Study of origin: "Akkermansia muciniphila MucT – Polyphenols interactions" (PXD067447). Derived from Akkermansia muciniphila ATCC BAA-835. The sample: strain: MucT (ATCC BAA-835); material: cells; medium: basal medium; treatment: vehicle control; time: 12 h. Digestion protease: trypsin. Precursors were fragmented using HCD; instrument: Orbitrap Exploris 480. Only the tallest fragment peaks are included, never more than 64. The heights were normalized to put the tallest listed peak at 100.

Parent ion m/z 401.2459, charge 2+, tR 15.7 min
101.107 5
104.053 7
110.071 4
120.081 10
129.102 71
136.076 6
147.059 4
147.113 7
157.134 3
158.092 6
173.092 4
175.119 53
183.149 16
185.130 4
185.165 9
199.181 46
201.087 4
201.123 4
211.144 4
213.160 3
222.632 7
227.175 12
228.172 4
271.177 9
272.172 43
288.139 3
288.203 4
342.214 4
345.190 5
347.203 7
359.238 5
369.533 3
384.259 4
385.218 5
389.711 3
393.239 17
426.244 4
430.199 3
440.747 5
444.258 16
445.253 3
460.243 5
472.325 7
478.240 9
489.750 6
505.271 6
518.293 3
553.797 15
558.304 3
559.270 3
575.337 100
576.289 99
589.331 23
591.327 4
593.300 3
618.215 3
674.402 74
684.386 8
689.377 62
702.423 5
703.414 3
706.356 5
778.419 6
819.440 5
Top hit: VLAETIR (70%); else VLAETLR (20%)
I/L variants: identical fragment masses.
What each peak is (first sequence): 175.12 [y1] | 589.33 [y5] | 185.17 [a2] | 271.18 [y2-NH3] | 158.09 [y1-NH3] | 288.20 [y2] | 518.29 [y4] | 213.16 [b2]